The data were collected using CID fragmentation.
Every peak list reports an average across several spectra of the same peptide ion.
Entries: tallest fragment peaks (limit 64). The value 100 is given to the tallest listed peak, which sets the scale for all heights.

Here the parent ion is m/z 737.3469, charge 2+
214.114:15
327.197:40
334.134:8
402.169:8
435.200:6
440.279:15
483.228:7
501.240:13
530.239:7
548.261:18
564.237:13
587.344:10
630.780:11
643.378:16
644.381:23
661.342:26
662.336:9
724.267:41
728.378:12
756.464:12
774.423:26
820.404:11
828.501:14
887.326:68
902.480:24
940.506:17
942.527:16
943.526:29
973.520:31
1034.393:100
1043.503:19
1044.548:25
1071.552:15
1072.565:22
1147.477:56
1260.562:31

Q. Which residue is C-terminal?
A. Arginine (R)

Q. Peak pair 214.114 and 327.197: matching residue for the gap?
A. Taking the difference yields 113.083, in agreement with leucine or isoleucine (L/I), residue mass 113.084.

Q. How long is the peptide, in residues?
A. 11 residues in total.

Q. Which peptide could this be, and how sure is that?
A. {"NVLLFYC(+57.02)EEMR": "99%"}

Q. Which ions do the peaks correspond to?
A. 1034.393 (y7), 887.326 (y6), 1147.477 (y8), 724.267 (y5), 327.197 (b3), 1260.562 (y9), 214.114 (b2), 440.279 (b4), 564.237 (y4), 630.780 (y9^2+), 587.344 (b5), 435.200 (y3)

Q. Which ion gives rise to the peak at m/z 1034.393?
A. Ion y7 is the peak at m/z 1034.393: the last 7 residues (FYCEEMR), charge 1+.

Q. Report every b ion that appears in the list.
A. b2, b3, b4 and b5.

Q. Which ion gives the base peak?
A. The signal at m/z 1034.393 is annotated y7: the last 7 residues (FYCEEMR), charge 1+.